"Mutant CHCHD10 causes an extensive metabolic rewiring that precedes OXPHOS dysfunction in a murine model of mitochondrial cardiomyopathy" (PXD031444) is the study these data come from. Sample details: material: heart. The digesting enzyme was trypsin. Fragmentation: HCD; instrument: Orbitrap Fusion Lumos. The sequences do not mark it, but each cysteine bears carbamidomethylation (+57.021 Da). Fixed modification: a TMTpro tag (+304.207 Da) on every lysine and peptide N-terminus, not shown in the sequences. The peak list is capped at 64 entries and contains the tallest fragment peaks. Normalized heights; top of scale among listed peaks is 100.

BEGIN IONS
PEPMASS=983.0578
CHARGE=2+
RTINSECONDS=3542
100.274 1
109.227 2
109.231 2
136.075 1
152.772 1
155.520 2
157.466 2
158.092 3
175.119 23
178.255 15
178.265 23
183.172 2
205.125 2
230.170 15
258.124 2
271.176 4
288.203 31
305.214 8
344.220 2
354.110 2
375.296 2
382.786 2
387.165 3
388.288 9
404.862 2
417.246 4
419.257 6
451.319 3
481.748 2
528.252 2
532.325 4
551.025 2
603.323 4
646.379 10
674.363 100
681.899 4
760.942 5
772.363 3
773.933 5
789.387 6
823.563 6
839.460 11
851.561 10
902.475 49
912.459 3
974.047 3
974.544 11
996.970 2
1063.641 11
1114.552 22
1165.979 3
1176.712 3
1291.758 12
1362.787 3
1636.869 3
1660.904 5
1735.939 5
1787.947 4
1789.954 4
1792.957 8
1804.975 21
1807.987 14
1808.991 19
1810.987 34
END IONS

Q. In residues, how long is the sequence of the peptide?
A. 11 residues long.

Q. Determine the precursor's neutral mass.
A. In daltons, 1964.101, from (m/z − 1.00728) × 2.

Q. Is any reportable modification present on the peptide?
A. No, none to report.

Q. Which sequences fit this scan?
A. {"NKPDIDAWELR": "99%"}

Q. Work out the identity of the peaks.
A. 674.363 -> y5 | 902.475 -> y7 | 288.203 -> y2 | 175.119 -> y1 | 1114.552 -> y9 | 1291.758 -> b6 | 839.460 -> b9++ | 1063.641 -> b4 | 974.544 -> parent-NH3++ | 851.561 -> b2 | 646.379 -> b6++ | 305.214 -> cleaved tag | 789.387 -> y6 | 419.257 -> b1 | 823.563 -> a2 | 773.933 -> y10++ | 271.176 -> y2-NH3 | 603.323 -> y4 | 681.899 -> b7++ | 417.246 -> y3 | 158.092 -> y1-NH3 | 974.047 -> parent-H2O++ | 387.165 -> int AWE | 1362.787 -> b7 | 772.363 -> y6-NH3 | 258.124 -> int AW

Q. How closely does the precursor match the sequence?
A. The error is +1.7 ppm relative to the theoretical m/z of 983.0561.

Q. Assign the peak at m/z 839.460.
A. The ion b9++ gives the peak at m/z 839.460; it corresponds to the first 9 residues (NKPDIDAWE), charge 2+.